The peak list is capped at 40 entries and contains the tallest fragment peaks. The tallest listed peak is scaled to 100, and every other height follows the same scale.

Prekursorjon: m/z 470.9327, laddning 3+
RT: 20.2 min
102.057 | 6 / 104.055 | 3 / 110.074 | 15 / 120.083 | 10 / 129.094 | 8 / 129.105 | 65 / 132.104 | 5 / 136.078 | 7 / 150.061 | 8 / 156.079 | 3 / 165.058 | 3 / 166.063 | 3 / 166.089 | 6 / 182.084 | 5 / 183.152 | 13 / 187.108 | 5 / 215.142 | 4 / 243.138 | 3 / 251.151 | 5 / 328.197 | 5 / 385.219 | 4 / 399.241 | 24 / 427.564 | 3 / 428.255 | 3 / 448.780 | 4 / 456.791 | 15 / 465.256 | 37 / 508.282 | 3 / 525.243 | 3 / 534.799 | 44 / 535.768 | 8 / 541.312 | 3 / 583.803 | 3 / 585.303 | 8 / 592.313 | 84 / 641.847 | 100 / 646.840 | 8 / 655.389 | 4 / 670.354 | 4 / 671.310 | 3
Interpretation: KVDAAEGRRPQAL [high]
Modifications: none | Formula: C59H103N21O19 | Calculated mass: 1409.7739 Da | Share of listed intensity explained: 56% | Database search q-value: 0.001 | Protein: Tyrosine-protein phosphatase non-receptor type 23 (PTPN23, Q9H3S7) | Position in protein: 1145-1157 | Taxon: Homo sapiens
Ions assigned: 132.104: y1, 243.138: b5(2+), 399.241: y7(2+), 428.255: y4, 465.256: parent-17(3+), 534.799: y10(2+), 583.803: y11-17(2+), 592.313: y11(2+), 641.847: y12(2+)

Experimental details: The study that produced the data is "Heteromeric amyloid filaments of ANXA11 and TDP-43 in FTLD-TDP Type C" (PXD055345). Source species: Homo sapiens. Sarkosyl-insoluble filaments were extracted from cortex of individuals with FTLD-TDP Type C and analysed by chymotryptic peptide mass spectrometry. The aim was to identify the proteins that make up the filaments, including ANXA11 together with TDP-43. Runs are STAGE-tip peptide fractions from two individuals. The sample: material: prefrontal cortex, sarkosyl-insoluble filament extract; clinical group: FTLD-TDP type C; extract: sarkosyl-insoluble, chymotrypsin digest; fraction: 1. Protease used: chymotrypsin. Fragmentation: HCD; instrument: Q Exactive Plus.